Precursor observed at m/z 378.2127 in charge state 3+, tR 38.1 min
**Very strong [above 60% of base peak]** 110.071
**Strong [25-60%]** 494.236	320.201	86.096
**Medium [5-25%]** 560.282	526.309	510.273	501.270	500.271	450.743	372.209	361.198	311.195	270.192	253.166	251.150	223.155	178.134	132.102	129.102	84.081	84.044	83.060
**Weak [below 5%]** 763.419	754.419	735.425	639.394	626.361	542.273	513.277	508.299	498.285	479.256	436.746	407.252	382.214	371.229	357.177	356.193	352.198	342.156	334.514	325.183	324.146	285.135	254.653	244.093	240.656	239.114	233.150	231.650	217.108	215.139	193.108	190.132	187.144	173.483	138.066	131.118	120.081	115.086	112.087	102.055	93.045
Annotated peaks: {"y1": 132.102, "y2": 233.150, "y4": 526.309, "y5": 639.394, "y5++": 320.201, "y6": 754.419, "y8++": 498.285, "b2": 251.150, "b4": 494.236, "b6": 763.419, "b6++": 382.214, "b7++": 450.743, "b8++": 501.270, "y2-H2O": 215.139, "y3-H2O": 352.198, "y4-H2O": 508.299, "y4-H2O++": 254.653, "y5-H2O++": 311.195, "b3-H2O": 361.198, "a2": 223.155, "a6": 735.425, "parent-H2O+++": 372.209, "int HT": 239.114, "int QD": 244.093, "int LR": 270.192, "int LQD": 357.177, "int LRH": 407.252, "int QDLR": 513.277, "immonium Q-NH3": 84.044, "immonium L/I": 86.096, "immonium H": 110.071, "immonium R-NH3": 112.087}
Peptide call: HLQDLRHTL - 99%
Elemental formula: C49H81N17O14
Mass error: +1.2 ppm
Explained intensity: 76%
Backbone bonds with an ion: 8 of 8
Species: Homo sapiens
Order not fixed by the main ion series: none

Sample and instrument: The sample under study is from Homo sapiens. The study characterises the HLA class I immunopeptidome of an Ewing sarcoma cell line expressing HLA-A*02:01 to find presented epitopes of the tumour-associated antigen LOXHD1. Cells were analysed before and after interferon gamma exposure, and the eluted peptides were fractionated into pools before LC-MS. HLA-I complexes from SK-N-MC/HLA-A*02:01 cells were immunoprecipitated (bb7.2 then w6/32) and acid-eluted. Peptides were fractionated on monolithic C18 RP-HPLC into pools, then analysed label-free on an Orbitrap Fusion. Experimental condition: run type: fraction series; strain: SK-N-MC expressing HLA-A*02:01; material: cells; health: Ewing sarcoma; treatment: interferon gamma; dose: 100 IU/mL; time: 24 h; extract: HLA class I peptides (bb7.2 immunoprecipitation); fraction: 6. Digestion protocol: none (no protease). Note that the data were acquired on Orbitrap Fusion with HCD fragmentation.